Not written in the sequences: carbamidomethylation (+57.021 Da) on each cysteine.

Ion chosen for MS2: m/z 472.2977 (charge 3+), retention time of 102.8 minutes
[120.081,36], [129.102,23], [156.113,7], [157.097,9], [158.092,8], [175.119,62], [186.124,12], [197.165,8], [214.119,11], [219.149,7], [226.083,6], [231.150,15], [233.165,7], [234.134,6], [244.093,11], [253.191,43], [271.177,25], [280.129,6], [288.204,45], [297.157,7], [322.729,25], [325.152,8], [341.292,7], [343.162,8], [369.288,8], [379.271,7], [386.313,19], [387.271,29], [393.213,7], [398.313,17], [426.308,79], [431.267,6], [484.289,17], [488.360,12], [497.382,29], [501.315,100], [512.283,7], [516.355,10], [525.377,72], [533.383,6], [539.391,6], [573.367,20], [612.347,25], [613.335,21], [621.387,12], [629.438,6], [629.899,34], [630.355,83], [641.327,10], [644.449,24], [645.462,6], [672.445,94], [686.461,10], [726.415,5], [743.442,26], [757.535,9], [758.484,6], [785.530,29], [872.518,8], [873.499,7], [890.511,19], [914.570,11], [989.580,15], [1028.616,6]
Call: GVLK[+28.0313]VFLENVIR 90%
Modifications: dimethylation on K4
Formula: C67H115N17O16
Theoretical neutral mass: 1413.8708 Da
Error: +0.4 ppm
Neutral mass: 1413.871 Da
Order taken from the database: G1-V2, L3-K4
Peak identities:
120.081 → imm. F
129.102 → a2
157.097 → b2
158.092 → y1-NH3
175.119 → y1
186.124 → int NV-CO
214.119 → int NV
226.083 → int EN-H2O
244.093 → int EN
271.177 → y2-NH3
288.204 → y2
325.152 → int ENV-H2O
343.162 → int ENV
369.288 → int VLK[+28.0313]
387.271 → y3
398.313 → a4
426.308 → b4
484.289 → y4-NH3
497.382 → a5
501.315 → y4
516.355 → int LK[+28.0313]VF
525.377 → b5
612.347 → y5-H2O
613.335 → y5-NH3
621.387 → y10-NH3++
629.899 → y10++
630.355 → y5
644.449 → a6
672.445 → b6
726.415 → y6-NH3
743.442 → y6
757.535 → a7
785.530 → b7
890.511 → y7
914.570 → b8
989.580 → y8
1028.616 → b9

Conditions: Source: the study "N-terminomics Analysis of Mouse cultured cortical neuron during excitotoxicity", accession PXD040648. Material from Mus musculus was analysed. The study asks which neuronal proteins are proteolytically processed during glutamate-induced excitotoxicity, using N-terminomics (TAILS) on cultured mouse cortical neurons. Untreated neurons and neurons treated with 100 µM glutamate, with or without 20 µM calpeptin, for 30 or 240 min were differentially dimethyl-labelled and combined 1:1, in three biological replicates. These runs appear to be fractions of a calpeptin plus glutamate, 240 min, replicate 3 mix. For digestion, trypsin was used. Mass spectrometer: LTQ Orbitrap. Fragmentation method: HCD.